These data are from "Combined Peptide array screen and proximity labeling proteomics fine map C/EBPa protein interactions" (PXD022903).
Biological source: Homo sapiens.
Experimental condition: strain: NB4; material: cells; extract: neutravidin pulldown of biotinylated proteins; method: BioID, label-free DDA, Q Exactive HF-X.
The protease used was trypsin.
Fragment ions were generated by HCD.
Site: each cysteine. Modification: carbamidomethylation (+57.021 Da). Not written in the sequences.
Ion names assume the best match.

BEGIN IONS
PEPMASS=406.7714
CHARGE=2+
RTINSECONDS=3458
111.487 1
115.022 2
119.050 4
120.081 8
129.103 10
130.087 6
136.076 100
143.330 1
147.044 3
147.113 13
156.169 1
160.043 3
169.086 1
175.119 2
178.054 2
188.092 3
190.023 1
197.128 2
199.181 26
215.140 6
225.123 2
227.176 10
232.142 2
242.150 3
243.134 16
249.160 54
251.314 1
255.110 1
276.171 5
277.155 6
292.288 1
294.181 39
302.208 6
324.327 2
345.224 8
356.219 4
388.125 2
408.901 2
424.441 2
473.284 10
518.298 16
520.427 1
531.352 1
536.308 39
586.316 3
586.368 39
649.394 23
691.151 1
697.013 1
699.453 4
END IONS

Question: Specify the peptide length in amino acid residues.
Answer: 7 residues long.

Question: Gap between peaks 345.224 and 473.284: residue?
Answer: The gap comes to 128.060. The residue that fits is glutamine (Q), residue mass 128.059.

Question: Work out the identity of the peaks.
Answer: y1 +R 175.119; y2 +G 232.142; y3 +I 345.224; y4 +Q 473.284; y5 +L 586.368; y6 +I 699.453; b2 +LI 227.176; a2 199.181

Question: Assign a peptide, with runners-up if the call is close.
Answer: {"LILQIGR": 0.99}

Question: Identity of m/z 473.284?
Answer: The ion y4 gives the peak at m/z 473.284; it corresponds to the last 4 residues (QIGR), charge 1+.

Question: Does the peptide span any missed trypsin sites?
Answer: None.

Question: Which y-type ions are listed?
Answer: y1, y2, y3, y4, y5 and y6.